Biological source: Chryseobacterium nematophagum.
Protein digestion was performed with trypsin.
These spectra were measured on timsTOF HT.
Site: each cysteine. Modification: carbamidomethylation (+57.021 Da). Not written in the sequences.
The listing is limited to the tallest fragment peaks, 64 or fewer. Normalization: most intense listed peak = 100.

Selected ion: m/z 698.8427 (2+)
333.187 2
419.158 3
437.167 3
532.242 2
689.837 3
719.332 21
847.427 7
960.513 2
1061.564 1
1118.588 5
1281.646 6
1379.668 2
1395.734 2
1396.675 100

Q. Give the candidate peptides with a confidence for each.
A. DYGTIKPSSDGTR, probability 99%

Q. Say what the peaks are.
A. y3 333.187; y7 719.332; y8 847.427; y9 960.513; y10 1061.564; y11 1118.588; y12 1281.646; b4 437.167; b4-H2O 419.158; b5-H2O 532.242; precursor-H2O++ 689.837; precursor 1396.675

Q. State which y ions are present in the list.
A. y3, y7, y8, y9, y10, y11 and y12.